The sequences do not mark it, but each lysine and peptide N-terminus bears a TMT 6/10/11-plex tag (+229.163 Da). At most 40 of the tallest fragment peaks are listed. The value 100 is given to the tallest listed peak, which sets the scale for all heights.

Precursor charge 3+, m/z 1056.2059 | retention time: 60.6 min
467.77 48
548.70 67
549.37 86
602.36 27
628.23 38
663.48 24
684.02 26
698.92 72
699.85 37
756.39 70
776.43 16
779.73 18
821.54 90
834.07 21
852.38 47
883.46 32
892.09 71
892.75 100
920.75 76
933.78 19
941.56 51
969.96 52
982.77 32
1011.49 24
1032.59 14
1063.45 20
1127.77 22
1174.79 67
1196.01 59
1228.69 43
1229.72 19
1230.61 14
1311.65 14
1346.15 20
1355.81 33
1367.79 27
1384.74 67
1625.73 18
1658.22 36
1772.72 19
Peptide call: AFKQYANDN[Deamidated]GVDGVWTYDDATK, probability 75%; or AFKQ[Deamidated]YANDNGVDGVWTYDDATK, probability 10%
Ion assignments, taking the likeliest candidate: b13²⁺ = 920.75, b8²⁺ = 698.92, b12²⁺ = 892.09, b9²⁺ = 756.39, y10 = 1384.74, y3 or b5²⁺ = 548.70, b14²⁺ = 969.96, y6 = 941.56, b4²⁺ = 467.77, y8 = 1228.69, y10-NH3 = 1367.79, y4 = 663.48, b15²⁺ = 1063.45, b4 = 933.78, y8 isotope = 1229.72

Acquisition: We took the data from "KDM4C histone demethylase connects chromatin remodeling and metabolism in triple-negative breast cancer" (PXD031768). Organism(s): Homo sapiens. Conditions of this sample: extract: KDM4C chromatin immunoprecipitation (RIME). For digestion, trypsin was used. The fragmentation method was CID, and the measurements were made on LTQ Orbitrap Velos. Expect fragment mass errors of up to 0.5 m/z.